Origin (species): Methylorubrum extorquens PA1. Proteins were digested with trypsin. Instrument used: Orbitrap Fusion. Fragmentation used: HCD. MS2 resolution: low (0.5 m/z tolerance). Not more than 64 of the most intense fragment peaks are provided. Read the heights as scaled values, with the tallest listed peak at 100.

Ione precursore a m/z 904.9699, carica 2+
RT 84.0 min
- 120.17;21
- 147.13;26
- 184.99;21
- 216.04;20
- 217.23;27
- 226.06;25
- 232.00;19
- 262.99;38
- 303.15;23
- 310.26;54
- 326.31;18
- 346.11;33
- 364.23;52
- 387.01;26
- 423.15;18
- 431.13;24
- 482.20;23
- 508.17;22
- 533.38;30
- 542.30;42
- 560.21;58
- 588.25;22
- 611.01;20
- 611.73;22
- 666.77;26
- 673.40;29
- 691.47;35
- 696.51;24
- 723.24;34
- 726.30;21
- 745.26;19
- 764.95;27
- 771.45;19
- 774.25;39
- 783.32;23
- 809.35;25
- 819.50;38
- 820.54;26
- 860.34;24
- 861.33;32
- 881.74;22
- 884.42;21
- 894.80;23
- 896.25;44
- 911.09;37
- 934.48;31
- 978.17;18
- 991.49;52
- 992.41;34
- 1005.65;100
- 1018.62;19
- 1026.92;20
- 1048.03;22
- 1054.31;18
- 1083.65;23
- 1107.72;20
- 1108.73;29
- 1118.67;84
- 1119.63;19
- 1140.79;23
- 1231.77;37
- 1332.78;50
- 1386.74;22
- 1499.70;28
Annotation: 147.13 = y1, 310.26 = y2, 364.23 = b3, 533.38 = y4-H2O, 560.21 = y9²⁺ or b5-H2O, 673.40 = b6-H2O, 691.47 = b6, 764.95 = y13-H2O²⁺, 774.25 = y13²⁺, 819.50 = y6, 820.54 = y6 isotope, 896.25 = precursor-H2O²⁺, 934.48 = y7, 1005.65 = y8, 1118.67 = y9, 1119.63 = y9 isotope, 1231.77 = y10, 1332.78 = y11, 1386.74 = b12, 1499.70 = b13
Suggested sequence: FDTLTLLADHMQIYK, probability 99%
Modified residues: none | Molecular formula: C83H129N19O24S | Calculated mass: 1807.9179 Da | Explained intensity: 43% | Taxon: Methylorubrum extorquens | Precursor neutral mass: 1807.925 Da